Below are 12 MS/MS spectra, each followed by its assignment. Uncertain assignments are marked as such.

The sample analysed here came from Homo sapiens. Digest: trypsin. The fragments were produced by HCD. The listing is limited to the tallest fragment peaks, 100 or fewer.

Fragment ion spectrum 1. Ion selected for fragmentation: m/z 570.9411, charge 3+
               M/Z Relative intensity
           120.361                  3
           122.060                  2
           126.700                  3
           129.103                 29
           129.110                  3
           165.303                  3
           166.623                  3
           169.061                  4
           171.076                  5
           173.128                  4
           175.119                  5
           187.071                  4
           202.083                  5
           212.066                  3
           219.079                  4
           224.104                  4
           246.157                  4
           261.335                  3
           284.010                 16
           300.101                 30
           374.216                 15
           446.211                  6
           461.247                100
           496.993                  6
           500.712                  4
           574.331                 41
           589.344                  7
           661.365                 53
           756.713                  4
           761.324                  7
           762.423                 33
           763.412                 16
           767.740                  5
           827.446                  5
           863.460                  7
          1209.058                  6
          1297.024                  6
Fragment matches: {"int EG-18": 169.061, "y1": 175.119, "int EG": 187.071, "int SN": 202.083, "int MS": 219.079, "y2": 246.157, "y3": 374.216, "b4": 446.211, "y4": 461.247, "y5": 574.331, "y6": 661.365, "b7": 761.324, "y8": 863.460}
Candidates, best first:
  KEGMSNNSTTSISQAR | 0.99
Monoisotopic mass: 1709.8003 Da; Protein's organism: Homo sapiens; Order not fixed by the main ion series: K1-M4, S5-N7

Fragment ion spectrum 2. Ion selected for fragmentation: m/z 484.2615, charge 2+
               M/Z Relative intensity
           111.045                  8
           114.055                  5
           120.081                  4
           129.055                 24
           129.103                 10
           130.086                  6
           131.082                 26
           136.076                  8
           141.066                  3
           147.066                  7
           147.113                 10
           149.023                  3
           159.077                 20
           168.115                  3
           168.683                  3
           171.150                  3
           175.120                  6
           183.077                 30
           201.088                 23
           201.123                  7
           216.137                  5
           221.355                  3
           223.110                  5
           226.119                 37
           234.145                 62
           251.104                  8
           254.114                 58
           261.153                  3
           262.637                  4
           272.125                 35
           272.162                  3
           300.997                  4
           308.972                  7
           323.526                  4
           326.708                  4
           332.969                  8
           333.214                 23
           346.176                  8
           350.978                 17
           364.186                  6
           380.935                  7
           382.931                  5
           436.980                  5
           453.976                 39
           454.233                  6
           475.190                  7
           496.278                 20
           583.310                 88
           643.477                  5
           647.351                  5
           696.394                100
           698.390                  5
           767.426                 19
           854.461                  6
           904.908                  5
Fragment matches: {"b1": 114.055, "y1-18": 129.103, "y1-17": 130.086, "int SA-28": 131.082, "Y immonium": 136.076, "int SA-18": 141.066, "y1": 147.113, "int SA": 159.077, "b2-18": 183.077, "b2": 201.088, "int LS": 201.123, "y2-18": 216.137, "int SY-28": 223.110, "y2": 234.145, "int SY": 251.104, "b3-18": 254.114, "b3": 272.125, "int SAL": 272.162, "y3": 333.214, "int LSY-18": 346.176, "int LSY": 364.186, "b5-18": 454.233, "y4": 496.278, "y5": 583.310, "y6": 696.394, "y7": 767.426, "y8": 854.461}
Candidates, best first:
  [Acetyl]-ASALSYVSK | 0.99
Monoisotopic mass: 966.5022 Da; Protein's organism: Homo sapiens; Order not fixed by the main ion series: none

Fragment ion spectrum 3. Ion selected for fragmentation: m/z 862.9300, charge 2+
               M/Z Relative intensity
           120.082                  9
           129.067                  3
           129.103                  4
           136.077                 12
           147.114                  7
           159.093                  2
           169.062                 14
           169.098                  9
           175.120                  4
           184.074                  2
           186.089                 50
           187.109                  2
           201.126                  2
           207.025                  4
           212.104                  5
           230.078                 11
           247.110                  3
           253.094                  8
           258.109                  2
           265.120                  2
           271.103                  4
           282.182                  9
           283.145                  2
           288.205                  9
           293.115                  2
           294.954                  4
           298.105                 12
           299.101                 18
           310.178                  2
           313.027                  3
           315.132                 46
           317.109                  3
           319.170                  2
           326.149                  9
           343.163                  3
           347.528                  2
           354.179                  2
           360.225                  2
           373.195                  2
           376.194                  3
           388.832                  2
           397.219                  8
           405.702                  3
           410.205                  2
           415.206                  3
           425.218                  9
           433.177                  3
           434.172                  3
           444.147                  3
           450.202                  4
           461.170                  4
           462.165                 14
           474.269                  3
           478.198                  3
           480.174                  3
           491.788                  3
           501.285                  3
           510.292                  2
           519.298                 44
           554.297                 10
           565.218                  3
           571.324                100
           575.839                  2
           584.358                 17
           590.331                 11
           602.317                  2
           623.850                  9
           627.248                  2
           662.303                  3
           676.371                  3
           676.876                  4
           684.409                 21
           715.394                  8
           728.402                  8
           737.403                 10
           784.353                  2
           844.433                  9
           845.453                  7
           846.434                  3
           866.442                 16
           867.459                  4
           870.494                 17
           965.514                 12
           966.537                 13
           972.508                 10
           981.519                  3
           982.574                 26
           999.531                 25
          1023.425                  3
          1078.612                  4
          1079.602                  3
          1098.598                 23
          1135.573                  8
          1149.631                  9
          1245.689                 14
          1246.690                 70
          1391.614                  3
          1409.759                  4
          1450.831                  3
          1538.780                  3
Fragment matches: {"F immonium": 120.082, "y1-18": 129.103, "Y immonium": 136.077, "y1": 147.114, "b2-17": 169.062, "b2": 186.089, "int PAI": 282.182, "b3-17": 298.105, "b3": 315.132, "y7-17^2+": 425.218, "a4": 450.202, "b4-17": 461.170, "b4": 478.198, "y4-18": 501.285, "int PAIVE": 510.292, "y4": 519.298, "y5": 590.331, "y11^2+": 623.850, "y6": 737.403, "y7": 866.442, "y8": 965.514, "y9": 1078.612, "y10": 1149.631, "y11": 1246.690, "y12": 1409.759, "y13": 1538.780}
Candidates, best first:
  GQEYPAIVEFAPFQK with an M+1 precursor | 0.90
Monoisotopic mass: 1722.8617 Da; Protein's organism: Homo sapiens; Order not fixed by the main ion series: G1-Q2, P12-Q14

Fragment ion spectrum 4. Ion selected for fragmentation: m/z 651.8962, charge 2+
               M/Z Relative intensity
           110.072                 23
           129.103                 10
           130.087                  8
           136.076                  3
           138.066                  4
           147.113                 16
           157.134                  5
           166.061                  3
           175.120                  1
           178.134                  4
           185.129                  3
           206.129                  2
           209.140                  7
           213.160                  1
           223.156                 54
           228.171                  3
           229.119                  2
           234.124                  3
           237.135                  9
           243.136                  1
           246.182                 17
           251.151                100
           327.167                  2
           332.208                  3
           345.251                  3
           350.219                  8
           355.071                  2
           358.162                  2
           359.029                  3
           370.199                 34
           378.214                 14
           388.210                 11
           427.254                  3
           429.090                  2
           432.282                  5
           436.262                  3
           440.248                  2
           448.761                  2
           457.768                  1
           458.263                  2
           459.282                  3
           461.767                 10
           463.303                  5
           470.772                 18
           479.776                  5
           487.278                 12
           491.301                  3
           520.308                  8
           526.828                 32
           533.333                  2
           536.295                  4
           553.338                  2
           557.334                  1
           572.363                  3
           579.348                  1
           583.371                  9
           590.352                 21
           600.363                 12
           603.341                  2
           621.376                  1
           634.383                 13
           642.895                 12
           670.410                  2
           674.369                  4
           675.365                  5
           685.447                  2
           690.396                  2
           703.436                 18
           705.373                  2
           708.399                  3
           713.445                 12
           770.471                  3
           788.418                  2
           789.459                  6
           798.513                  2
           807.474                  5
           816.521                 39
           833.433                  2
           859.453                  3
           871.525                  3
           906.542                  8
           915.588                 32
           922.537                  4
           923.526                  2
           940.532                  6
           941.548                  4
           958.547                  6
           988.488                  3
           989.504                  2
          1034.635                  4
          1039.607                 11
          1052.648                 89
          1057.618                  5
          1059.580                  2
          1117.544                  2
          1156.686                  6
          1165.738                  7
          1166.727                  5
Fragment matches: {"H immonium": 110.072, "y1-18": 129.103, "y1-17": 130.087, "y1": 147.113, "int HV-28": 209.140, "int VL": 213.160, "a2": 223.156, "y2-18": 228.171, "int HV": 237.135, "y2": 246.182, "b2": 251.151, "y3": 345.251, "int LHV": 350.219, "b3-18": 370.199, "b3": 388.210, "b8-18^2+": 427.254, "y4": 432.282, "b8^2+": 436.262, "a4": 459.282, "int LHVL": 463.303, "b9-18^2+": 470.772, "b9^2+": 479.776, "b4": 487.278, "b10-18^2+": 520.308, "y10^2+": 526.828, "y5": 533.333, "y11^2+": 583.371, "y6": 590.352, "b5": 600.363, "prec-18^2+": 642.895, "y7": 703.436, "b6": 713.445, "b7": 770.471, "y8-18": 798.513, "y8": 816.521, "b8": 871.525, "y9": 915.588, "b9-18": 940.532, "b9": 958.547, "y10-18": 1034.635, "b10-18": 1039.607, "y10": 1052.648, "b10": 1057.618, "b11": 1156.686, "y11": 1165.738}
Candidates, best first:
  HLHVLIGTSVVK | 0.99
Monoisotopic mass: 1301.7820 Da; Order not fixed by the main ion series: none

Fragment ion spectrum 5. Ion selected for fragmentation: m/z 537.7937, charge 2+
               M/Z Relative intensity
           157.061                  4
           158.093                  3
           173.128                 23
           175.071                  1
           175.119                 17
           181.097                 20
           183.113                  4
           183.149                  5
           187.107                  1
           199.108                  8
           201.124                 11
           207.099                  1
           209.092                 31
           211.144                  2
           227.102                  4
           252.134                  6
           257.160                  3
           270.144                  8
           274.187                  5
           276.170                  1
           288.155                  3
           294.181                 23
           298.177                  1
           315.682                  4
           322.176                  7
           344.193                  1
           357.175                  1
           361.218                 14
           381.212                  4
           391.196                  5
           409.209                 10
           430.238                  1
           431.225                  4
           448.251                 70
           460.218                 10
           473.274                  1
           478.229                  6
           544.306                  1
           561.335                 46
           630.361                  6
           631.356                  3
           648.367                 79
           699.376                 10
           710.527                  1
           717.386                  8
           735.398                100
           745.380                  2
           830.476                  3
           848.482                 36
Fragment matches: {"int SS-18": 157.061, "y1-17": 158.093, "int LS-28": 173.128, "int SS": 175.071, "y1": 175.119, "int LS-18": 183.113, "int PL-28": 183.149, "int SV": 187.107, "a2": 199.108, "int LS": 201.124, "b2-18": 209.092, "int PL": 211.144, "b2": 227.102, "y2-17": 257.160, "int LSS-18": 270.144, "y2": 274.187, "int LSS": 288.155, "int PLS": 298.177, "y6-18^2+": 315.682, "b3-18": 322.176, "y3-17": 344.193, "y3": 361.218, "b4-18": 409.209, "y4-18": 430.238, "y4-17": 431.225, "y4": 448.251, "y9^2+": 473.274, "y5-17": 544.306, "y5": 561.335, "y6-18": 630.361, "y6": 648.367, "y7-18": 717.386, "y7": 735.398, "y8-18": 830.476, "y8": 848.482}
Candidates, best first:
  EPLSSISSVR | 0.99
Monoisotopic mass: 1073.5717 Da; Protein's organism: Homo sapiens; Order not fixed by the main ion series: none

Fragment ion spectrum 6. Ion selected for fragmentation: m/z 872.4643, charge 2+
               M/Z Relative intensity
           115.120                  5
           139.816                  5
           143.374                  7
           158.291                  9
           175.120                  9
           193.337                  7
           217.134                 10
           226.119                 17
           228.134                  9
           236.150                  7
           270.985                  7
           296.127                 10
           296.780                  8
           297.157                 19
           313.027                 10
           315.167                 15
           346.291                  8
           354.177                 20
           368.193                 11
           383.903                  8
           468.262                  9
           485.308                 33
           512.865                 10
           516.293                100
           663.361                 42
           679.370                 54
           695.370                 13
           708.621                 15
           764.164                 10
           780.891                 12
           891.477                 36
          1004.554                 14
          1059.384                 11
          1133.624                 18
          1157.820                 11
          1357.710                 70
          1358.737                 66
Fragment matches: {"y1": 175.120, "int PQ": 226.119, "b2": 228.134, "b3-18": 297.157, "b3": 315.167, "int PQQ": 354.177, "b4-18": 368.193, "y4": 516.293, "y5": 663.361, "y11^2+": 679.370, "int PQQIEV": 695.370, "y7": 891.477, "y8": 1004.554, "y11": 1357.710}
Candidates, best first:
  INSAPQQIEVFPPFR with an M+1 precursor | 0.90
Monoisotopic mass: 1741.9152 Da; Protein's organism: Homo sapiens; Order not fixed by the main ion series: I1-N2, P5-Q7, E9-V10, P12-F14

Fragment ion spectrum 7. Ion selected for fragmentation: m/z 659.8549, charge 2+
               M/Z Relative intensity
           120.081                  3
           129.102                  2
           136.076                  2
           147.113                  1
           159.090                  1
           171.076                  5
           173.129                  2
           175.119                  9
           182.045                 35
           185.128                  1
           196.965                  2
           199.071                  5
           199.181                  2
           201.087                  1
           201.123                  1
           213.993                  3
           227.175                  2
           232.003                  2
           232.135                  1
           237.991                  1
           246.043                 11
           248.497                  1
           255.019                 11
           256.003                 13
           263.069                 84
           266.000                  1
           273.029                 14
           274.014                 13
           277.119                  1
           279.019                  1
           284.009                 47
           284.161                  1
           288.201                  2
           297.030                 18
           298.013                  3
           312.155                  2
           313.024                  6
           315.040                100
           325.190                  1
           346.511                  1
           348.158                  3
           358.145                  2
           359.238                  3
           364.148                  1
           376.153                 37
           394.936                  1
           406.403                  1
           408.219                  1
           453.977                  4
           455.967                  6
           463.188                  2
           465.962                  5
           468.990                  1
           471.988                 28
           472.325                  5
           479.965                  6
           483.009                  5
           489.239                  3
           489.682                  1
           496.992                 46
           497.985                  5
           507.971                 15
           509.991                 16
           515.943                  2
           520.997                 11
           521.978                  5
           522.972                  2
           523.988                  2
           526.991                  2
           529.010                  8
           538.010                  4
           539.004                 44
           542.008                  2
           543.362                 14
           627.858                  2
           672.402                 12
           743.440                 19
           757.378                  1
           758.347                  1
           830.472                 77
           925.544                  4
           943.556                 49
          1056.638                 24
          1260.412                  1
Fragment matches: {"y1": 175.119, "b2-64": 199.071, "b2": 263.069, "y2": 288.201, "b3-64": 312.155, "a3": 348.158, "b3-18": 358.145, "y3": 359.238, "b3": 376.153, "y4": 472.325, "b4": 489.239, "y5": 543.362, "prec-64^2+": 627.858, "y6": 672.402, "y7": 743.440, "y8": 830.472, "y9-18": 925.544, "y9": 943.556, "y10": 1056.638}
Candidates, best first:
  DM[Oxidation]ILSAEALALR | 0.99
Monoisotopic mass: 1317.6962 Da; Protein's organism: Homo sapiens; Order not fixed by the main ion series: D1-M2

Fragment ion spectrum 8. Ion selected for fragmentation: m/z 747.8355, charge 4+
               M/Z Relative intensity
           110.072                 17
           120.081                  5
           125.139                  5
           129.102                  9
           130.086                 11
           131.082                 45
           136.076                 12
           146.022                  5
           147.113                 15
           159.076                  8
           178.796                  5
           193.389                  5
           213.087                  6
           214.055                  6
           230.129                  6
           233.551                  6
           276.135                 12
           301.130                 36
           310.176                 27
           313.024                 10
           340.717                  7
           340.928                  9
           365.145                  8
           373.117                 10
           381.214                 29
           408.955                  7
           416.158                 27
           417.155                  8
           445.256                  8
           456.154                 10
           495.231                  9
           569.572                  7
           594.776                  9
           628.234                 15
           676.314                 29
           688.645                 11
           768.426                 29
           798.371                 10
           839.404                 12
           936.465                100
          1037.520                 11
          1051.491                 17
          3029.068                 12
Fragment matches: {"H immonium": 110.072, "F immonium": 120.081, "y1-18": 129.102, "y1-17": 130.086, "a2": 131.082, "Y immonium": 136.076, "y1": 147.113, "b2": 159.076, "int PD": 213.087, "int QF": 276.135, "int YH": 301.130, "y2": 310.176, "y3": 381.214, "int DYH": 416.158, "y10^2+": 594.776, "int PDYHD": 628.234, "y11^2+": 676.314, "y7": 839.404, "y8": 936.465, "y9": 1051.491}
Candidates, best first:
  SAMTM[Oxidation]QFISHQFPDYHDPTIEDAYK | 0.45
  SAM[Oxidation]TMQFISHQFPDYHDPTIEDAYK | 0.45
Protein's organism: Homo sapiens

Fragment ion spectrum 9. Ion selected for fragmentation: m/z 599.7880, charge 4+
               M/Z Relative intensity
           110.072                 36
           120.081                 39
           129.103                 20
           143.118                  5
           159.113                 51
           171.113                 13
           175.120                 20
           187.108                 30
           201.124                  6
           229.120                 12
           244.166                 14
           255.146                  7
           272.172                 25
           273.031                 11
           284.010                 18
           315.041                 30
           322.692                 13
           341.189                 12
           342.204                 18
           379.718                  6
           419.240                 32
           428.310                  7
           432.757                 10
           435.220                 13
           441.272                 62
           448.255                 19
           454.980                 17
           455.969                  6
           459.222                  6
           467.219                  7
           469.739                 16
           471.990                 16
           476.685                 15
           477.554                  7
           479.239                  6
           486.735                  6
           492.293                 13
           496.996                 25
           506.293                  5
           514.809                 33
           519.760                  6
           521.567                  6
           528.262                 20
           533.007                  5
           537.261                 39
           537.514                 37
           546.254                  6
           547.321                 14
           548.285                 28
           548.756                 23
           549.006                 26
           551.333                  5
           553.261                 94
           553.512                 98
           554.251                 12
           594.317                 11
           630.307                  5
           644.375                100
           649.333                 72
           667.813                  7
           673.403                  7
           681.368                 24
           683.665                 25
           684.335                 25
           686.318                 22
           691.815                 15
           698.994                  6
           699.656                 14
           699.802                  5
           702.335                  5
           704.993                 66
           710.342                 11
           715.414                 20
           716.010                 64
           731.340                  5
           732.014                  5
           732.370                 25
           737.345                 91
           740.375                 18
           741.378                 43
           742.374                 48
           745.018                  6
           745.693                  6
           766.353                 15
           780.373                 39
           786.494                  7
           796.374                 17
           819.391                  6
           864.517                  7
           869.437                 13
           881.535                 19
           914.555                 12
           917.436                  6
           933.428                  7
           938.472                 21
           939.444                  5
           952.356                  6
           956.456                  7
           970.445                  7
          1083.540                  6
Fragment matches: {"H immonium": 110.072, "F immonium": 120.081, "a2": 159.113, "y1": 175.120, "b2": 187.108, "y2-17": 255.146, "y2": 272.172, "y3": 419.240, "y7^2+": 459.222, "y9^2+": 546.254, "y4": 548.285, "y20^4+": 553.261, "y20^4+ M+1": 553.512, "y5": 649.333, "y12^2+": 691.815, "y19^3+": 704.993, "b15-18^2+": 731.340, "y20^3+": 737.345, "y21^3+": 766.353, "y6": 780.373, "y7": 917.436}
Candidates, best first:
  VSPGTRPTAM[Oxidation]GSFSSHMTEFPR | 0.90
  VSPGTRPTAMGSFSSHM[Oxidation]TEFPR | 0.05
Monoisotopic mass: 2395.1049 Da; Protein's organism: Homo sapiens; Order not fixed by the main ion series: G4-M10, G11-F13

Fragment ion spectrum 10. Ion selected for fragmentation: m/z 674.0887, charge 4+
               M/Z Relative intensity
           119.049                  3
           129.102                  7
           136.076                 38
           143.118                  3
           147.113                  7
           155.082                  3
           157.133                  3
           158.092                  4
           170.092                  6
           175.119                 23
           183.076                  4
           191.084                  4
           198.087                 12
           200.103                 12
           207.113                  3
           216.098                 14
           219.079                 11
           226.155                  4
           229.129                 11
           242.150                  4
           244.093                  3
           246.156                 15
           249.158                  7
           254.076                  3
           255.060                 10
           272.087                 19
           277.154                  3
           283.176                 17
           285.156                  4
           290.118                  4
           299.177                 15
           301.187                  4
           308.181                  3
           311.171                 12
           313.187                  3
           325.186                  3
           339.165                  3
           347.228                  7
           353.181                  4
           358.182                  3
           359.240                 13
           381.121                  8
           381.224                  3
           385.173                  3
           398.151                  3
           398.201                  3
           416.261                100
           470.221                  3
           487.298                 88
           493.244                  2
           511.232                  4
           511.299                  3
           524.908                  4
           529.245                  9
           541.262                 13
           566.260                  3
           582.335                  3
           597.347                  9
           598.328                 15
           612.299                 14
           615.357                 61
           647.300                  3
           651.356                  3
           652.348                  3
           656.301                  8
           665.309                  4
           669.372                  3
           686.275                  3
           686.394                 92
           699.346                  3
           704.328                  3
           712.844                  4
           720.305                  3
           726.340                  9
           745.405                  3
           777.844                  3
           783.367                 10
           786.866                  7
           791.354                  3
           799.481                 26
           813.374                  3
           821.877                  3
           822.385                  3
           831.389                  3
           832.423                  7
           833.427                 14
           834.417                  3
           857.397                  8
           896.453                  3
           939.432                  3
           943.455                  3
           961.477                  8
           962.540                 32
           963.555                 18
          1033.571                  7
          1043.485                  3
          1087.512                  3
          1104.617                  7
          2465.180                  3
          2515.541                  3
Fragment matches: {"Y immonium": 136.076, "y1-17": 158.092, "y1": 175.119, "int SM-28": 191.084, "b3-18": 198.087, "int AQ": 200.103, "b3": 216.098, "int SM": 219.079, "int PK": 226.155, "y2-17": 229.129, "int AGL": 242.150, "y2": 246.156, "int YL-28": 249.158, "int YL": 277.154, "int NGL": 285.156, "int M[Oxidation]AA": 290.118, "y6^2+": 308.181, "b4-18": 311.171, "int LAQ": 313.187, "y3": 359.240, "b5-18": 398.201, "y4": 416.261, "int PKDE": 470.221, "y5": 487.298, "b6-18": 529.245, "int PKDEA": 541.262, "y6-17": 598.328, "int PKDEAA": 612.299, "y6": 615.357, "b14-18^2+": 656.301, "b14^2+": 665.309, "y7-17": 669.372, "y7": 686.394, "b15-18^2+": 712.844, "y8": 799.481, "b17-18^2+": 821.877, "b17-18^2+ M+1": 822.385, "b18-18^2+": 857.397, "b19-17^2+": 939.432, "y19^2+": 961.477, "y9": 962.540, "y10": 1033.571, "b11": 1087.512, "y11": 1104.617}
Candidates, best first:
  GGTLSMPKDEAANGLM[Oxidation]AAYLAQAGLAR | 0.99
Monoisotopic mass: 2692.3313 Da; Protein's organism: Homo sapiens; Order not fixed by the main ion series: G1-T3, L4-K8, D9-A11, A12-G14, L15-M16

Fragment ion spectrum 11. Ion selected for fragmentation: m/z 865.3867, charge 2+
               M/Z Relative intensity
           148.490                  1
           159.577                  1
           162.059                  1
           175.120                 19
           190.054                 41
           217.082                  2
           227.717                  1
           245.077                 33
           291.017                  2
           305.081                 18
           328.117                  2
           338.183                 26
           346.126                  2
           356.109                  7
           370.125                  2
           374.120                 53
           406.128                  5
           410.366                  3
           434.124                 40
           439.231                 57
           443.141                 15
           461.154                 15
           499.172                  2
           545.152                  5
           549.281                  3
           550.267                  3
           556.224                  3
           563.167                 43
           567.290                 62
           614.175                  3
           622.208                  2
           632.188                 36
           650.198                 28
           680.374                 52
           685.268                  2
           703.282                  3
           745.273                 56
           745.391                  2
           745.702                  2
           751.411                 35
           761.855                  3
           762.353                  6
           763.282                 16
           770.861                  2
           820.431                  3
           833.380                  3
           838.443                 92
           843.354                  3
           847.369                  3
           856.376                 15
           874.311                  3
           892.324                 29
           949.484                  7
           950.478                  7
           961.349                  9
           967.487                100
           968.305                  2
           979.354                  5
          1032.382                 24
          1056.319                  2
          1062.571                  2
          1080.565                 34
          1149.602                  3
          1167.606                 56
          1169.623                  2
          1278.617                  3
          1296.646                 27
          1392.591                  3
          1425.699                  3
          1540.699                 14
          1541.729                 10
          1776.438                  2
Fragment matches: {"a1": 162.059, "y1": 175.120, "b1": 190.054, "int ES": 217.082, "int DE": 245.077, "b2": 305.081, "int EES-18": 328.117, "y2": 338.183, "int EES": 346.126, "int DEE-18": 356.109, "b3-64": 370.125, "int DEE": 374.120, "a3": 406.128, "b3": 434.124, "y3": 439.231, "int DEES": 461.154, "b4-18": 545.152, "y4-18": 549.281, "y4-17": 550.267, "b4": 563.167, "y4": 567.290, "a5": 622.208, "b5-18": 632.188, "b5": 650.198, "y5": 680.374, "b6-18": 745.273, "y6": 751.411, "y13-18^2+": 761.855, "y13-17^2+": 762.353, "b6": 763.282, "y13^2+": 770.861, "y7-18": 820.431, "prec-64^2+": 833.380, "y7": 838.443, "prec-18^2+": 856.376, "b7-18": 874.311, "b7": 892.324, "y8-18": 949.484, "b8-18": 961.349, "y8": 967.487, "b8": 979.354, "b9-18": 1032.382, "y9": 1080.565, "y10-18": 1149.602, "y10": 1167.606, "y11": 1296.646, "b12": 1392.591, "y12": 1425.699}
Candidates, best first:
  [Acetyl]-M[Oxidation]DEESLESALQTYR | 0.99
Monoisotopic mass: 1728.7512 Da; Protein's organism: Homo sapiens; Order not fixed by the main ion series: none

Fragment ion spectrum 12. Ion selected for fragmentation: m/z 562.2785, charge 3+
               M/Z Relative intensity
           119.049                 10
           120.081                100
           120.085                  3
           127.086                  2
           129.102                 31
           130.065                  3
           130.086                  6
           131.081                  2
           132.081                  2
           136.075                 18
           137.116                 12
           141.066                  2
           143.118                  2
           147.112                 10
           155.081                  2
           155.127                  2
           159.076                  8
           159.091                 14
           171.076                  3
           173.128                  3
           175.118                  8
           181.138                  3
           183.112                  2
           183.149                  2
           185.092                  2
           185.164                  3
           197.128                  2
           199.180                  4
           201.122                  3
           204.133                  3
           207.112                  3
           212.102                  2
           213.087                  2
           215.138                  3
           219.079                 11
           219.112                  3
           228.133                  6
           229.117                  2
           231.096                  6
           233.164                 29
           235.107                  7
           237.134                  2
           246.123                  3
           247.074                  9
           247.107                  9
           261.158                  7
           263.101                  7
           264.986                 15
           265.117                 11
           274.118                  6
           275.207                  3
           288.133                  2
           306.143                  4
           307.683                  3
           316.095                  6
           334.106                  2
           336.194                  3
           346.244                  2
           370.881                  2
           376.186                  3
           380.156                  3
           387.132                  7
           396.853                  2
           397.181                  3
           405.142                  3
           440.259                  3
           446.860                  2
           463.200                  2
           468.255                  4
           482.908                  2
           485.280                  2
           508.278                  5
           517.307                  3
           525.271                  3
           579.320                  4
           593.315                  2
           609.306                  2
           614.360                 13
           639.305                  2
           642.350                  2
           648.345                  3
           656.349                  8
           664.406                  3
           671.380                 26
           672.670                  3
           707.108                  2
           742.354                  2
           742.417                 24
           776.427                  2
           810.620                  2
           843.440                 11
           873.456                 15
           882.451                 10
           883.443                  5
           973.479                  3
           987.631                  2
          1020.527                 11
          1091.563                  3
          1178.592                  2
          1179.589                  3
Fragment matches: {"F immonium": 120.081, "int GP-28": 127.086, "y1-18": 129.102, "y1-17": 130.086, "int SA-28": 131.081, "int SA-18": 141.066, "y1": 147.112, "int GP": 155.081, "int SA": 159.076, "int GPG": 212.102, "int MS": 219.079, "int AF": 219.112, "a2": 233.164, "int FD-28": 235.107, "int DM": 247.074, "b2": 261.158, "int FD": 263.101, "y2": 275.207, "int SAF-18": 288.133, "int SAF": 306.143, "y6^2+": 307.683, "int DMS-18": 316.095, "int DMS": 334.106, "y7^2+": 336.194, "y3": 346.244, "b3": 376.186, "int DMSA": 405.142, "int PGNAK": 468.255, "y5": 517.307, "y6": 614.360, "y7": 671.380, "y8": 742.417, "y9": 873.456, "y10": 1020.527, "y11": 1091.563, "y12": 1178.592, "y12 M+1": 1179.589}
Candidates, best first:
  LFDMSAFMAGPGNAKK | 0.99
Monoisotopic mass: 1683.8113 Da; Protein's organism: Homo sapiens; Order not fixed by the main ion series: L1-F2, G12-N13